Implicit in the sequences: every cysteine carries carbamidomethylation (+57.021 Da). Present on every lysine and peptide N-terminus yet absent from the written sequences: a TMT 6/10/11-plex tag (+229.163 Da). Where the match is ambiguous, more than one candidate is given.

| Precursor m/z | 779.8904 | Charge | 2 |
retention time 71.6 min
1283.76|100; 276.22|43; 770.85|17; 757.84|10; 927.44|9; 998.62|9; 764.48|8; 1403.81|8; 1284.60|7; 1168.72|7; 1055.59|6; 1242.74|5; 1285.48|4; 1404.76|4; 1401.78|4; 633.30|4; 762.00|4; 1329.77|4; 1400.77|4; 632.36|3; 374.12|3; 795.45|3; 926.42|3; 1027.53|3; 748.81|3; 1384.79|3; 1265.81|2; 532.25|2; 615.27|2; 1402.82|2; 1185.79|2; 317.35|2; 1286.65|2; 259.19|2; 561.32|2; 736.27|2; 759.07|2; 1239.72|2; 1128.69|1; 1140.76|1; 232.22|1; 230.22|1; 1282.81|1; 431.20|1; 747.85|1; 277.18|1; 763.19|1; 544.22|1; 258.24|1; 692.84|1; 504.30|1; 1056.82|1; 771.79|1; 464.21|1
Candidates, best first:
- SGGTTMYAGIDTR: secure, 99%
Modifications: only the fixed ones
Formula: C62[13C]4H108N17[15N]O23S
Error: +0.2 ppm
Intensity explained: 73%
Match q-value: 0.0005
Taxon: Paratrimastix pyriformis
Observed mass: 1557.766 Da
Residues the ladder does not order: G2-T4
Annotation:
1283.76|100 [b11]; 276.22|43 [y2]; 770.85|17 [prec-H2O++]; 757.84|10 [?]; 927.44|9 [b7]; 998.62|9 [b8]; 764.48|8 [b6]; 1403.81|8 [?]; 1284.60|7 [b11 M+1]; 1168.72|7 [b10]; 1055.59|6 [b9]; 1242.74|5 [y12]; 1285.48|4 [?]; 1404.76|4 [?]; 1401.78|4 [?]; 633.30|4 [b5]; 762.00|4 [?]; 1329.77|4 [?]; 1400.77|4 [?]; 632.36|3 [y6]; 374.12|3 [?]; 795.45|3 [y7]; 926.42|3 [y8]; 1027.53|3 [?]; 748.81|3 [?]; 1384.79|3 [b12]; 1265.81|2 [b11-H2O]; 532.25|2 [b4]; 615.27|2 [?]; 1402.82|2 [?]; 1185.79|2 [?]; 317.35|2 [?]; 1286.65|2 [?]; 259.19|2 [?]; 561.32|2 [?]; 736.27|2 [?]; 759.07|2 [?]; 1239.72|2 [?]; 1128.69|1 [?]; 1140.76|1 [?]; 232.22|1 [?]; 230.22|1 [?]; 1282.81|1 [?]; 431.20|1 [?]; 747.85|1 [?]; 277.18|1 [?]; 763.19|1 [?]; 544.22|1 [?]; 258.24|1 [?]; 692.84|1 [?]; 504.30|1 [?]; 1056.82|1 [?]; 771.79|1 [?]; 464.21|1 [?]

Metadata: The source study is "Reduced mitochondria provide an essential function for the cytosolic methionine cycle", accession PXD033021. Organism of origin: Paratrimastix pyriformis. Recorded for this sample: material: cells; tmt channels: differential centrifugation subcellular fractions (LOPIT). Protein cleavage by trypsin. Tandem mass spectra were obtained on Orbitrap Fusion by means of CID fragmentation. Fragment masses are of low resolution, good to about 0.5 m/z.